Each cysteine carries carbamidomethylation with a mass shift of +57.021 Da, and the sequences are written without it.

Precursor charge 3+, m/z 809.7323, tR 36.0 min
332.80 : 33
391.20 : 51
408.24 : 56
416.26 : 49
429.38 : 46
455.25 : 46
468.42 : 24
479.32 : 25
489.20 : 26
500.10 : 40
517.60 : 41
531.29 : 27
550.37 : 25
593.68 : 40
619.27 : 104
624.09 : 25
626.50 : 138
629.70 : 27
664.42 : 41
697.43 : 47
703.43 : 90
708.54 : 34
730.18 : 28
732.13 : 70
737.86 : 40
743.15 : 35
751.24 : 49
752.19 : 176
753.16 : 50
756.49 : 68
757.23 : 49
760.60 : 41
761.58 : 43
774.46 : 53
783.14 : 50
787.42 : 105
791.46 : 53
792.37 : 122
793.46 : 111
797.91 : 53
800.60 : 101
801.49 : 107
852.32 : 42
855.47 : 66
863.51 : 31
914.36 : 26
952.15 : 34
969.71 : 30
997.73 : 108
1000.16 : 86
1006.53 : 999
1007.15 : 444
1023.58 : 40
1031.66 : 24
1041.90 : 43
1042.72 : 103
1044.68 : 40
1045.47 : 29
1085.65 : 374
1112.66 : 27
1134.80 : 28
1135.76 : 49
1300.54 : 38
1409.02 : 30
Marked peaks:
416.26: b5
429.38: y4
792.37: y14-H2O^2
801.49: y14^2
855.47: y8
997.73: y18-H2O^2
1000.16: b19^2
1006.53: y18^2
1085.65: y20^2
Call: ASVSAPVLTCDKNDNPLTDPNAK
Chance of being right: 0.90
Mods: only the fixed ones
Molecular formula: C101H167N29O38S
Calculated monoisotopic mass: 2426.1748 Da
Precursor mass error: +0.1 ppm
Matched intensity: 38%
Bonds covered: 5 of 22
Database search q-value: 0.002
Neutral mass: 2426.175 Da
Residues the ladder does not order: A1-V3, S4-A5, P6-T9, C10-N15, P16-D19, P20-K23

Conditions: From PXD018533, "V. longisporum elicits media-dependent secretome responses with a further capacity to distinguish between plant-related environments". The sample comes from Verticillium longisporum. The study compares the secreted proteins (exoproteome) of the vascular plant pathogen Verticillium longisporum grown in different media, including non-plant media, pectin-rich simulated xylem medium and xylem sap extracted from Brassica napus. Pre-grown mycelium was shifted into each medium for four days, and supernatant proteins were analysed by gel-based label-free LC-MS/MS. The protease here was trypsin. Recorded with CID fragmentation (instrument: LTQ Orbitrap Velos). Fragment masses are of low resolution, good to about 0.5 m/z.